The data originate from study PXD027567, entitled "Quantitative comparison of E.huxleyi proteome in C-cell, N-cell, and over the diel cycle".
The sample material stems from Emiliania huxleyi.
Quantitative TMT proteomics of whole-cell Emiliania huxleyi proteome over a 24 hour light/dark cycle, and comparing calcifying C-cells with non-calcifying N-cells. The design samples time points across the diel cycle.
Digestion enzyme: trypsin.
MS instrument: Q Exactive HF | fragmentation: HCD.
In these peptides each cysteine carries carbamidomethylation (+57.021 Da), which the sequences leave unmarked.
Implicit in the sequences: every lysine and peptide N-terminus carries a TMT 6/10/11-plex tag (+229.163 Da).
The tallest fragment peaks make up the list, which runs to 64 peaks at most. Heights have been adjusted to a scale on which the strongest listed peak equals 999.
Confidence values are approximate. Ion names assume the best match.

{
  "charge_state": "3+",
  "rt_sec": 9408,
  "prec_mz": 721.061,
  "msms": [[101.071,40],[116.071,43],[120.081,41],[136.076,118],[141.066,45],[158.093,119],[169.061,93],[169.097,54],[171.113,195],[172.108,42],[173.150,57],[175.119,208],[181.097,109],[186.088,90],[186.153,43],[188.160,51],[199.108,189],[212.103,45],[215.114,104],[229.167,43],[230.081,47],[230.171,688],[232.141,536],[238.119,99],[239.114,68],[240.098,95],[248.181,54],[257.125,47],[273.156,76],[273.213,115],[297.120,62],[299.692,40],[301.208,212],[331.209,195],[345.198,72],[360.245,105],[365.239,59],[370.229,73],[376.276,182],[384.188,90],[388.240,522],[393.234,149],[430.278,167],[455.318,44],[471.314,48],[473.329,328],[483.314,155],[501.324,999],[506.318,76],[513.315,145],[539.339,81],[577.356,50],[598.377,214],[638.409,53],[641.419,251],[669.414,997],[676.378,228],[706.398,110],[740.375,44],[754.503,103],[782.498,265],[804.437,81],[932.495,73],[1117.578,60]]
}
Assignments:
mz,ion
175.119,y1 +R
232.141,y2 +G
331.209,y3 +V
430.278,y4 +V
740.375,y6 +YM[+15.9949]
301.208,b1 +A
388.240,b2 +S
501.324,b3 +L
598.377,b4 +P
669.414,b5 +A
782.498,b6 +L
158.093,y1-17
215.114,y2-17
513.315,y5-64
676.378,y6-64
804.437,y7-64
932.495,y8-64
1117.578,y10-64
370.229,b2-18
483.314,b3-18
273.213,a1
360.245,a2
473.329,a3
641.419,a5
754.503,a6
169.097,internal PA
171.113,internal PT-28
181.097,internal PT-18
186.088,internal GQ
199.108,internal PT
257.125,internal QQ
384.188,internal PTGQ
101.071,Imm-Q
136.076,Imm-Y
230.171,tag ion
What it could be: {"ASLPALPTGQQQYM[+15.9949]VVGR": "99%"}
Modifications: oxidation on M14; Matched intensity: 80%; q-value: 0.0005; Protein match: 60S ribosomal protein L18a (EMIHUDRAFT_420028, R1FZM9); Position in protein: 6-23; Neutral mass: 2160.161 Da; Residues whose order the peaks leave open: P7-Q12, Y13-M14